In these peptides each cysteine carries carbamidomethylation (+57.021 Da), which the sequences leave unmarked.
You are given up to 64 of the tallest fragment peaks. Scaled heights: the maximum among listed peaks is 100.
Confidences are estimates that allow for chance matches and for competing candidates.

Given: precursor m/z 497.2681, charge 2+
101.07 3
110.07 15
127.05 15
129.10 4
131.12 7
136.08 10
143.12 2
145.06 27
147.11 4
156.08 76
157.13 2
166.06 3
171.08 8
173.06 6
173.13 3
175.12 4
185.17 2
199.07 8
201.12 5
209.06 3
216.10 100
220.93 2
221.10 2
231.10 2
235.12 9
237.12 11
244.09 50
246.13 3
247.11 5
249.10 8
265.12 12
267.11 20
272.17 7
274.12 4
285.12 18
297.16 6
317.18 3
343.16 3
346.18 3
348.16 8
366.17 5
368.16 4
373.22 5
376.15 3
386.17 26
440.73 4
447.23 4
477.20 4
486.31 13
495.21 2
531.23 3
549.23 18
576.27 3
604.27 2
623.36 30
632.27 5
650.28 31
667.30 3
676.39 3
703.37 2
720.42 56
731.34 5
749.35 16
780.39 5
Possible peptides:
* ICPHLTPR (very strong, 99%)
Calculated mass: 992.5226 Da; Precursor error: -0.9 ppm; Share of listed intensity explained: 19%; Bond coverage: 7 of 7; From protein: Myb-binding protein 1A (Mybbp1a, Q7TPV4); Specificity: one end was not made by the enzyme; Order taken from the database: none
Peaks accounted for: 175.12 [y1] | 272.17 [y2] | 373.22 [y3] | 486.31 [y4] | 623.36 [y5] | 720.42 [y6] | 440.73 [y7^2+] | 274.12 [b2] | 246.13 [a2] | 110.07 [immonium H]

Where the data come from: Origin (species): Mus musculus. Recorded for this sample: strain: EGFP-SSC cell line; material: spermatogonial stem cell lysate; treatment: H3K9me2 peptide bait; time: 48 h differentiation co-culture; extract: biotin-streptavidin peptide pull-down, on-bead digest. The protein sample was treated with trypsin for digestion. Spectra were acquired on Orbitrap Fusion Lumos. Where isotope peaks gave a fragment's charge, it was converted to its singly charged m/z.